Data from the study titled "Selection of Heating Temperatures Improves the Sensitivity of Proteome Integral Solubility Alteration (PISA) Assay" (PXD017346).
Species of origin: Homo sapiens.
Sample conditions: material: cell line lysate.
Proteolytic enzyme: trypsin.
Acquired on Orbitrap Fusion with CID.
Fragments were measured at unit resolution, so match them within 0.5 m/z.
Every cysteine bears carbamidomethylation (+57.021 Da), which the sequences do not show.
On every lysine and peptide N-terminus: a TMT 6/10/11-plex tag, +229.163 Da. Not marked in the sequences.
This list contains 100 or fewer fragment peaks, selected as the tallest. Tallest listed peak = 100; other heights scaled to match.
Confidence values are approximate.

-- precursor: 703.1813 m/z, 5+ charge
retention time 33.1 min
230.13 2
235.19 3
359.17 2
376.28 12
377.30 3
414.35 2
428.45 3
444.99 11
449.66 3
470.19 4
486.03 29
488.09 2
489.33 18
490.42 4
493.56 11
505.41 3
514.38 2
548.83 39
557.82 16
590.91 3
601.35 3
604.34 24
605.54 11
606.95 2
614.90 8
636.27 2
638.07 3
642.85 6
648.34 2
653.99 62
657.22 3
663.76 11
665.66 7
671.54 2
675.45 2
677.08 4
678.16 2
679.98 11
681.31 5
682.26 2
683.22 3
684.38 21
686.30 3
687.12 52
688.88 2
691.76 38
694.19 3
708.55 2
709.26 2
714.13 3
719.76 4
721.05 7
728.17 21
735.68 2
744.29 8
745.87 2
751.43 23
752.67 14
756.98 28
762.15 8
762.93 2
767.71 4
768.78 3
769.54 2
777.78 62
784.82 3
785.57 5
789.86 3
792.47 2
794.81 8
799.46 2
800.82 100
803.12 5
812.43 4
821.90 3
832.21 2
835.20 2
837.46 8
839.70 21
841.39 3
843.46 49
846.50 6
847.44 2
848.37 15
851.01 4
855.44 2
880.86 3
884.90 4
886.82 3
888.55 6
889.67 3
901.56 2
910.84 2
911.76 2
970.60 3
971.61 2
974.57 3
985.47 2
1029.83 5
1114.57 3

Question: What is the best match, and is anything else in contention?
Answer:
* RILNEDGSPNLDFKPEDQPHFDIK (0.99)

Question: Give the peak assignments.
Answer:
376.28 → y1
489.33 → y2
604.34 → y3
751.43 → y4
888.55 → y5
444.99 → y5^2
985.47 → y6
493.56 → y6^2
728.17 → y10^2
653.99 → y12^3
848.37 → y18^3
855.44 → b5
970.60 → b6
486.03 → b6^2
1114.57 → b8
663.76 → b10^2
777.78 → b12^2
687.12 → b14^3
843.46 → b18^3
377.30 → y1 iso1
490.42 → y2 iso1
605.54 → y3 iso1
889.67 → y5 iso1

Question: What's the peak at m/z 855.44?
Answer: Peak at m/z 855.44, assigned b5: the first 5 residues (RILNE), charge 1+.

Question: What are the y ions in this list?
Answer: y1, y2, y3, y4, y5, y6, y10, y12 and y18.

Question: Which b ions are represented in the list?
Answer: b5, b6, b8, b10, b12, b14 and b18.

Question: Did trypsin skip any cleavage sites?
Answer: missed=1; after R1.